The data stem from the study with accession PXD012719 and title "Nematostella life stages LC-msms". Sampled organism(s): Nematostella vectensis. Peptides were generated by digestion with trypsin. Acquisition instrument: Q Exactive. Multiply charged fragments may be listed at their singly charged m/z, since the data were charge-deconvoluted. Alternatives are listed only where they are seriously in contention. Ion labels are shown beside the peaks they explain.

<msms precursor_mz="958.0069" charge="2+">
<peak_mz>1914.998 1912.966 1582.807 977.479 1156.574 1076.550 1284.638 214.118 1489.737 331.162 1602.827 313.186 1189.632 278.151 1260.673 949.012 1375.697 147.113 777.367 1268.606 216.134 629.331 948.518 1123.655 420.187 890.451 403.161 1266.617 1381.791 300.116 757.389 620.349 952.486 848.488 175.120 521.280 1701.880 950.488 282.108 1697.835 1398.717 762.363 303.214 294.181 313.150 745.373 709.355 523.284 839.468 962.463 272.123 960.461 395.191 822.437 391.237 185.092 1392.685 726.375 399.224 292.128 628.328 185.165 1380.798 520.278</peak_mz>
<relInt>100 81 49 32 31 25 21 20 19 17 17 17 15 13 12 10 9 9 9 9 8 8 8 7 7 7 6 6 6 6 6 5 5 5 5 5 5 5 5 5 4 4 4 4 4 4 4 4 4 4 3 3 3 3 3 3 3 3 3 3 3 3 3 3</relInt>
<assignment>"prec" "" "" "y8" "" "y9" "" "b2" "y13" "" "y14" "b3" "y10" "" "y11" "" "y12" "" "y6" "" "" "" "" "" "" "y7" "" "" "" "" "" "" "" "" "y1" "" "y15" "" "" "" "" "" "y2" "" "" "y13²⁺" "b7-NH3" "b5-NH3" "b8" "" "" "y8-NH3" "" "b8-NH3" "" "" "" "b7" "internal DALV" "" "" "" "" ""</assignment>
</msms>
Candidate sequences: {"VNVLNDALVSIC[+57.0215]NAEKR": "near certain, 99%"}
Modifications: carbamidomethylation on C12
Species: Nematostella vectensis
Neutral mass: 1913.999 Da